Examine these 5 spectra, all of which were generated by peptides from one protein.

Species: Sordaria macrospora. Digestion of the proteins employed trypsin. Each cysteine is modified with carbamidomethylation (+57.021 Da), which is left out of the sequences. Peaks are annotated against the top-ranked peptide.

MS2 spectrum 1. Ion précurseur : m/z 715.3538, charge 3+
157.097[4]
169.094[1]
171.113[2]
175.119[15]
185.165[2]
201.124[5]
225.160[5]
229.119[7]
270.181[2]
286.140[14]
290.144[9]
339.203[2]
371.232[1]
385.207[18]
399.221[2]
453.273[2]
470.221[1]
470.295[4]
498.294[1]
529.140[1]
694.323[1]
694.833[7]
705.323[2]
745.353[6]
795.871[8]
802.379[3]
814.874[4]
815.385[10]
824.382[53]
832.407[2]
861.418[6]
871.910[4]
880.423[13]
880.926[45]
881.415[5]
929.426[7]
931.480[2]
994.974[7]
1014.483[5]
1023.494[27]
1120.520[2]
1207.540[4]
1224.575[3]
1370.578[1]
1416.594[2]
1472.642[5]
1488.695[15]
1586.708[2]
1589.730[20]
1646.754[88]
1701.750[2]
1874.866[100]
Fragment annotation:
y16: 1874.866
y14: 1646.754
y13: 1589.730
b4: 385.207
y12: 1488.695
y1: 175.119
int(GID): 286.140
y15²⁺: 880.423
y2: 290.144
int(ID): 229.119
y16-NH3²⁺: 929.426
y7-NH3: 861.418
y18-NH3²⁺: 1014.483
int(ID-CO): 201.124
y15-NH3²⁺: 871.910
a5: 470.295
b2: 157.097
y14-H2O²⁺: 814.874
y10-NH3: 1207.540
y10: 1224.575
y5-NH3: 705.323
int(GI): 171.113
b3: 270.181
y9-NH3: 1120.520
int(GIDL): 399.221
y11²⁺: 694.323
b5: 498.294
Top candidate: VGIDLGTTYSCVGVFREDR
Certainty: confident

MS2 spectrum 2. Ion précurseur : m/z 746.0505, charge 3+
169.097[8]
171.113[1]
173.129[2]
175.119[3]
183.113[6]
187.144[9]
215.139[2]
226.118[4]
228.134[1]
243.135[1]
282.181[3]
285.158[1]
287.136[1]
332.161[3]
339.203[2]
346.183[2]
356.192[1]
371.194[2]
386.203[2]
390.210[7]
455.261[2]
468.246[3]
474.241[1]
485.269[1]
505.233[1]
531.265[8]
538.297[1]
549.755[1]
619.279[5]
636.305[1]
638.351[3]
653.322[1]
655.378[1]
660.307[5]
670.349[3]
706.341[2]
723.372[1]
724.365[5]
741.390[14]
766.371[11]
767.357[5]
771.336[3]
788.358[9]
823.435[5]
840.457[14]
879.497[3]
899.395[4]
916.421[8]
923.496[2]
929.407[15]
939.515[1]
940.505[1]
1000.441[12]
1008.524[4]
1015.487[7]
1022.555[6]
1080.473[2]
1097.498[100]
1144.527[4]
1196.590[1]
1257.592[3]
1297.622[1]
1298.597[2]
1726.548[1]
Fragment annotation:
y9: 1097.498
y7: 929.407
b8: 741.390
b9: 840.457
y8: 1000.441
int(PA): 169.097
y3: 390.210
b11-H2O: 1022.555
b9-NH3: 823.435
b8-NH3: 724.365
y5: 619.279
y1: 175.119
b7: 670.349
int(PAY): 332.161
y9-NH3: 1080.473
b5: 455.261
int(GQVT): 386.203
b10: 939.515
int(GQV): 285.158
b4: 356.192
int(TNA): 287.136
b8-H2O: 723.372
y11: 1297.622
y4: 505.233
b6-H2O: 538.297
b7-NH3: 653.322
b2: 171.113
b3: 228.134
Top candidate: LGGQVTNAVVTVPAYFNDSQR
Certainty: confident

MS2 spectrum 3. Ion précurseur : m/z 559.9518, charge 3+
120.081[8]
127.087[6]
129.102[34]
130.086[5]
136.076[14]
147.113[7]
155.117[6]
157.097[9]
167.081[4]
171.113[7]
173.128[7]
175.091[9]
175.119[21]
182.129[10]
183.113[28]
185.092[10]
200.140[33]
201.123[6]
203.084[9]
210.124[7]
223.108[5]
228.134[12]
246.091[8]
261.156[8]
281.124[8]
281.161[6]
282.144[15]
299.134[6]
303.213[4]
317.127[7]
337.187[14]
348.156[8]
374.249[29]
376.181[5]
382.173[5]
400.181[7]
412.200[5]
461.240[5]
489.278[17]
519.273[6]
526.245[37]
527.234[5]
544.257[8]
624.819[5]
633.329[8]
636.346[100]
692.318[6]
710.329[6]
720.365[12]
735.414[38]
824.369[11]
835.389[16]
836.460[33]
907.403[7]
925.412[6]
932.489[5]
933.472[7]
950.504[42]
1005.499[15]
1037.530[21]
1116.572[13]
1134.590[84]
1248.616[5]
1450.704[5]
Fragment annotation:
y5: 636.346
y10: 1134.590
y8: 950.504
y6: 735.414
b5-H2O: 526.245
a2: 200.140
y7: 836.460
y3: 374.249
int(TV-H2O): 183.113
y9: 1037.530
y1: 175.119
y4: 489.278
b3-NH3: 282.144
y10-H2O: 1116.572
b2: 228.134
b8-H2O: 824.369
int(PS): 185.092
int(AM-CO): 175.091
int(PS-CO): 157.097
int(AM): 203.084
b5: 544.257
int(MN): 246.091
int(NPS-H2O): 281.124
imm. F: 120.081
int(TV-CO): 173.128
int(AMN): 317.127
y8-NH3: 933.472
b2-H2O: 210.124
int(VA): 171.113
int(PSNT): 400.181
b9-H2O: 925.412
int(TV): 201.123
y9²⁺: 519.273
int(NPS): 299.134
b7-H2O: 710.329
b3-H2O: 281.161
y11²⁺: 624.819
b4-H2O: 412.200
y13: 1450.704
y8-H2O: 932.489
y2: 303.213
int(PS-H2O): 167.081
Top candidate: QVAMNPSNTVFDAKR
Certainty: confident

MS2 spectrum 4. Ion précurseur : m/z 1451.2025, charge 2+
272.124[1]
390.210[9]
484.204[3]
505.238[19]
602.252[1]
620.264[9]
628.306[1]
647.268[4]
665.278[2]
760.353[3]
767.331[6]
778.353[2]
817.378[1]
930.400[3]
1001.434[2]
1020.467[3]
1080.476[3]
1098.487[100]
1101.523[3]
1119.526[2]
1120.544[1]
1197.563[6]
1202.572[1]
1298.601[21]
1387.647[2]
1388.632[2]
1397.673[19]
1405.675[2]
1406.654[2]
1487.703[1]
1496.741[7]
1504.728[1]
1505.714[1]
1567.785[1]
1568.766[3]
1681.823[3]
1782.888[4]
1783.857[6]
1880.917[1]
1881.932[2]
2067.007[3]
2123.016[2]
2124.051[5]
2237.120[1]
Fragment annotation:
y9: 1098.487
y11: 1298.601
y12: 1397.673
y4: 505.238
y3: 390.210
y5: 620.264
y13: 1496.741
y10: 1197.563
y6: 767.331
y20: 2124.051
b6-H2O: 647.268
y16: 1782.888
y7: 930.400
y15: 1681.823
y9-H2O: 1080.476
b5-H2O: 484.204
y19: 2067.007
b7-H2O: 760.353
b10: 1020.467
b11-H2O: 1101.523
y17: 1881.932
b6: 665.278
b7: 778.353
y8: 1001.434
b14-NH3: 1388.632
b14-H2O: 1387.647
b11: 1119.526
b14: 1405.675
y14: 1567.785
y21: 2237.120
b12-H2O: 1202.572
b15-NH3: 1487.703
b8-H2O: 817.378
int(AEA): 272.124
b15: 1504.728
y5-H2O: 602.252
Top candidate: ETAEAYLGGQVTNAVVTVPAYFN(deam)DSQR
Certainty: confident

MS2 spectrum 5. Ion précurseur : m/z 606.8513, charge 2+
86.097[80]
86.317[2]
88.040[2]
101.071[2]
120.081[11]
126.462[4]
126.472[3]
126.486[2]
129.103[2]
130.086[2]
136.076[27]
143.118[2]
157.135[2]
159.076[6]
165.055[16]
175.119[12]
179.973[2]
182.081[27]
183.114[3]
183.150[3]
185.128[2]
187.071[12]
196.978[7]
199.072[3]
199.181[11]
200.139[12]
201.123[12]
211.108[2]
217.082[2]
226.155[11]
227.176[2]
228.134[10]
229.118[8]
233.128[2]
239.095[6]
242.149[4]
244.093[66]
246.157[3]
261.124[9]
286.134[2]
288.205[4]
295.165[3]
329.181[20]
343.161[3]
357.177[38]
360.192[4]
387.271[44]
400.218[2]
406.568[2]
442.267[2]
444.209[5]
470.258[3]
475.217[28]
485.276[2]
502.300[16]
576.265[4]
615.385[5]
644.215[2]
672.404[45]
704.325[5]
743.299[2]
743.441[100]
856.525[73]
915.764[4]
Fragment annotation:
y7: 743.441
imm. L/I: 86.097
y8: 856.525
b3: 244.093
y6: 672.404
y3: 387.271
b4: 357.177
a4: 329.181
y4: 502.300
y1: 175.119
b2: 187.071
int(LN(deam)-CO): 201.123
int(LI-CO): 199.181
int(LN(deam)): 229.118
a2: 159.076
y5: 615.385
int(AGL): 242.149
y2: 288.205
b5: 470.258
int(LI): 227.176
y4-NH3: 485.276
int(IA): 185.128
a5: 442.267
int(IA-CO): 157.135
a1: 88.040
Top candidate: DAGLIAGLN(deam)VLR
Certainty: confident

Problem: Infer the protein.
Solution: Heat shock protein 70 (SMACR_08900, A0A8S8ZGZ7).

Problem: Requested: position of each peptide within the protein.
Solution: VGIDLGTTYSCVGVFREDR (5-23), QVAMNPSNTVFDAKR (56-70), ETAEAYLGGQVTNAVVTVPAYFNDSQR (127-153), LGGQVTNAVVTVPAYFNDSQR (133-153), DAGLIAGLNVLR (158-169).

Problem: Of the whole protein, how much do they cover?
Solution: 73 of 647 residues, which is 11%.